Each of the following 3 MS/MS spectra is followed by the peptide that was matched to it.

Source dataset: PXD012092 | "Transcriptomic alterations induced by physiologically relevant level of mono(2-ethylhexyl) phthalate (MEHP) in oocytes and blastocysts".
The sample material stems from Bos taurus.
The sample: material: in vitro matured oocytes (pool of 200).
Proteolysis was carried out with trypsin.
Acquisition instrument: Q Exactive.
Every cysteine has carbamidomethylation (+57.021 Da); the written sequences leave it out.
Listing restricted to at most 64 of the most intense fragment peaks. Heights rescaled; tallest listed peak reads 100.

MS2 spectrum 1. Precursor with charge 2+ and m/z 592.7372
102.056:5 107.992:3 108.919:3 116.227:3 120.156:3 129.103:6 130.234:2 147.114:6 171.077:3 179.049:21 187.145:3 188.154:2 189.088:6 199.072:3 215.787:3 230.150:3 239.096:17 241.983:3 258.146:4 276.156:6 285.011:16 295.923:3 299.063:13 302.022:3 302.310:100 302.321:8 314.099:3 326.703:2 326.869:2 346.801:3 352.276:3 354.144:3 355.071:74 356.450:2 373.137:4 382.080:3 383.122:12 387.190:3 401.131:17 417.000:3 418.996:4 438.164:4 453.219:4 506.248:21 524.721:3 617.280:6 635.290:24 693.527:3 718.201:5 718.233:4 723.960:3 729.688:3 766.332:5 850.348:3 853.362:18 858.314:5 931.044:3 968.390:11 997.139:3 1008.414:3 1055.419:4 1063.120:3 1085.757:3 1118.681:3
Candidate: ESDSMETEEK
Conf.: almost certain
Peak assignments: 147.11: y1, 276.16: y2, 506.25: y4, 635.29: y5, 766.33: y6, 853.36: y7, 968.39: y8, 1055.42: y9, 129.10: y1-H2O, 258.15: y2-H2O, 387.19: y3-H2O, 617.28: y5-H2O, 199.07: b2-H2O, 314.10: b3-H2O, 401.13: b4-H2O, 102.06: a1, 189.09: a2

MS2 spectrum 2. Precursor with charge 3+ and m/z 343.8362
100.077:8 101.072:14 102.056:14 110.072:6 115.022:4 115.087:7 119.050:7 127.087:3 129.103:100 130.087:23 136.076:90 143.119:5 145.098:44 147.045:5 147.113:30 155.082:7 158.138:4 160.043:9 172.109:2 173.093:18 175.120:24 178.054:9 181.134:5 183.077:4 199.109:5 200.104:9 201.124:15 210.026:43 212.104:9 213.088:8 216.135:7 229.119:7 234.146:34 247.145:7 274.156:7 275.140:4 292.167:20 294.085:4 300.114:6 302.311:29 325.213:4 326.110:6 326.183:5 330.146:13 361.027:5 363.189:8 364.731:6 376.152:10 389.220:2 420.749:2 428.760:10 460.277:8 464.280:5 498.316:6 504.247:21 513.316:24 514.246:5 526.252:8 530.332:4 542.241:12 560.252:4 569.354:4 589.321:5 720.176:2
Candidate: KYPDYESK
Conf.: almost certain
Peak assignments: 147.11: y1, 234.15: y2, 363.19: y3, 526.25: y4, 292.17: b2, 389.22: b3, 504.25: b4, 129.10: y1-H2O, 130.09: y1-NH3, 216.14: y2-H2O, 173.09: y3-H2O²⁺, 274.16: b2-H2O, 275.14: b2-NH3, 376.15: int(YPD), 102.06: imm(E), 136.08: imm(Y)

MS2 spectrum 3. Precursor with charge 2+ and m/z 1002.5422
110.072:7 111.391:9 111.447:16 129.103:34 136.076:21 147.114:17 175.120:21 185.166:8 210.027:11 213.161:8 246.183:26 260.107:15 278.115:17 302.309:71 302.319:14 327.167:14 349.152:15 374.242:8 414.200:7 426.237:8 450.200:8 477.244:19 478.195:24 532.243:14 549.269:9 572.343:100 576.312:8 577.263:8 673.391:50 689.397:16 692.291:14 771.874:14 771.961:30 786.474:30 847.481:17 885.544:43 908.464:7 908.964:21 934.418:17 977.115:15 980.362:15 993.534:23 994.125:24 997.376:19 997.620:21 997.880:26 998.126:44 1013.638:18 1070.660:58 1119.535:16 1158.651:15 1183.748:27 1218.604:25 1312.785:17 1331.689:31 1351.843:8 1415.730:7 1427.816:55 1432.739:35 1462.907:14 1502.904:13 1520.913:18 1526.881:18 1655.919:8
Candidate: YGGAEVDELGKVLTPTQVK
Conf.: almost certain
Peak assignments: 147.11: y1, 246.18: y2, 374.24: y3, 572.34: y5, 673.39: y6, 786.47: y7, 885.54: y8, 1013.64: y9, 1070.66: y10, 1183.75: y11, 1312.79: y12, 1427.82: y13, 1526.88: y14, 1655.92: y15, 278.12: b3, 349.15: b4, 478.20: b5, 577.26: b6, 692.29: b7, 934.42: b9, 1119.54: b11, 1218.60: b12, 1331.69: b13, 1432.74: b14, 129.10: y1-H2O, 260.11: b3-H2O, 450.20: a5, 549.27: a6, 993.53: parent-H2O²⁺, 185.17: int(VL-CO), 213.16: int(VL), 327.17: int(PTQ), 426.24: int(PTQV), 136.08: imm(Y)